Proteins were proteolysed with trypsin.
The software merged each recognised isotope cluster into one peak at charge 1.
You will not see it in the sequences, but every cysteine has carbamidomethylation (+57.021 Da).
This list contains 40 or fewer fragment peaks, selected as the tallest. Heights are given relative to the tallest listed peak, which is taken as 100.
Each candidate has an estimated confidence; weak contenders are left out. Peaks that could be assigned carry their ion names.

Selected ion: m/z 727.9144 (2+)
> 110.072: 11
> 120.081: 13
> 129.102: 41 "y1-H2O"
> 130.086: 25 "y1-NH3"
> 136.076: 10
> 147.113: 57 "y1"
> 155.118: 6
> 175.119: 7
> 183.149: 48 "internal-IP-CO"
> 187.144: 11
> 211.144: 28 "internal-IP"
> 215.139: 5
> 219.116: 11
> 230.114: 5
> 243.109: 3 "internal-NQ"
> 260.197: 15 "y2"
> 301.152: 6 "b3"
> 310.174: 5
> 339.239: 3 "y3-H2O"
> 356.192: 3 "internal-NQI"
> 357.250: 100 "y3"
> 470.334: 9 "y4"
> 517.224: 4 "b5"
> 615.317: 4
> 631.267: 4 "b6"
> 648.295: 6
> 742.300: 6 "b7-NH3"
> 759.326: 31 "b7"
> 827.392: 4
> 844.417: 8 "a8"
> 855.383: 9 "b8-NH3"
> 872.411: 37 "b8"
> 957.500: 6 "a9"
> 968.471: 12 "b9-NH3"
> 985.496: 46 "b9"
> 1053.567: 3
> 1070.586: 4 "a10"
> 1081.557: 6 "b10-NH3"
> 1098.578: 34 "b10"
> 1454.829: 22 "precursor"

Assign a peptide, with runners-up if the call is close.
KGDSENQILIPIK, confident, 99%

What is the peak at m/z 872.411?
The m/z 872.411 peak is b8, meaning the first 8 residues (KGDSENQI), charge 1+.

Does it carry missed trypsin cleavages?
Count: 1. Location: after K1.

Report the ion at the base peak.
For m/z 357.250, the assignment is y3: the last 3 residues (PIK), charge 1+.